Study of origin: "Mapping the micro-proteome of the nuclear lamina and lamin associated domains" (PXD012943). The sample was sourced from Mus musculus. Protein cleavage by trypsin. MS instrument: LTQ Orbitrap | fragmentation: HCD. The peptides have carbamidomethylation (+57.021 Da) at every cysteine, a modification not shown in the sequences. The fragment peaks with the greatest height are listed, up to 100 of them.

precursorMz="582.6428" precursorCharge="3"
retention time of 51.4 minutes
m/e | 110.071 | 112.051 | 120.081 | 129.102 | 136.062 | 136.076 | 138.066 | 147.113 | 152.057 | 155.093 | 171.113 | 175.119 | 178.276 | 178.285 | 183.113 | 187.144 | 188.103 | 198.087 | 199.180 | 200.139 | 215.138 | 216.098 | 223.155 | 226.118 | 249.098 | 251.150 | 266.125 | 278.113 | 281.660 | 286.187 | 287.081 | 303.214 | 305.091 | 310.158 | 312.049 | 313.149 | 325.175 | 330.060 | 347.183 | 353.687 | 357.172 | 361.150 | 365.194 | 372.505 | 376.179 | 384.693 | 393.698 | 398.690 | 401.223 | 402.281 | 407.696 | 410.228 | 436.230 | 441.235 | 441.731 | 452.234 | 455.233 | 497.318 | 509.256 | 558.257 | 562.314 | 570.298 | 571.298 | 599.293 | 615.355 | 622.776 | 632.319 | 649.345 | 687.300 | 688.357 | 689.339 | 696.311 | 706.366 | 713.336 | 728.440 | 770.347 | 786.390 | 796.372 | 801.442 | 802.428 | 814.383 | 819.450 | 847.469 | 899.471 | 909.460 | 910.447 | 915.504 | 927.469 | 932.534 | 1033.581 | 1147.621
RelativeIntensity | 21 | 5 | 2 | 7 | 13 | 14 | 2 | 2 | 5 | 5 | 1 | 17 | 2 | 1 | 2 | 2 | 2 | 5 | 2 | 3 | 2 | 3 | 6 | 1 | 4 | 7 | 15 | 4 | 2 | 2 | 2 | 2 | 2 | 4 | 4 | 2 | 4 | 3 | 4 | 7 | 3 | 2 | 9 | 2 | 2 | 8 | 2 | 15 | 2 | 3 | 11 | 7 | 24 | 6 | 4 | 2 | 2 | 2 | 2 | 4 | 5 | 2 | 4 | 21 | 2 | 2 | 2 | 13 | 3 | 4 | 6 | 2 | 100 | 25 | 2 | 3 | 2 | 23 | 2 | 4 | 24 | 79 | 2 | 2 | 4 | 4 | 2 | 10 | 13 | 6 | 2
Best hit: HQVAYNTLIGSCVKR [99%]
Modified residues: only the fixed ones
Molecular formula: C75H124N24O22S
Share of listed intensity explained: 81%
Cleavages seen: 13 of 14
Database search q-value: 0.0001
Measured neutral mass: 1744.907 Da
Order taken from the database: H1-Q2
Fragment ions: 175.12 (y1) | 303.21 (y2) | 402.28 (y3) | 562.31 (y4) | 281.66 (y4^2) | 649.35 (y5) | 325.18 (y5^2) | 706.37 (y6) | 353.69 (y6^2) | 819.45 (y7) | 410.23 (y7^2) | 932.53 (y8) | 1033.58 (y9) | 1147.62 (y10) | 266.13 (b2) | 365.19 (b3) | 436.23 (b4) | 599.29 (b5) | 713.34 (b6) | 357.17 (b6^2) | 814.38 (b7) | 407.70 (b7^2) | 927.47 (b8) | 286.19 (y2-NH3) | 632.32 (y5-NH3) | 688.36 (y6-H2O) | 689.34 (y6-NH3) | 801.44 (y7-H2O) | 802.43 (y7-NH3) | 401.22 (y7-H2O^2) | 915.50 (y8-NH3) | 249.10 (b2-NH3) | 347.18 (b3-H2O) | 696.31 (b6-NH3) | 796.37 (b7-H2O) | 398.69 (b7-H2O^2) | 909.46 (b8-H2O) | 910.45 (b8-NH3) | 455.23 (b8-H2O^2) | 571.30 (a5) | 786.39 (a7) | 899.47 (a8) | 171.11 (internal VA) | 187.14 (internal TL-CO) | 188.10 (internal NT-CO) | 198.09 (internal NT-H2O) | 215.14 (internal TL) | 216.10 (internal NT) | 278.11 (internal YN) | 287.08 (internal GSC-H2O) | 305.09 (internal GSC) | 110.07 (H immonium) | 136.08 (Y immonium)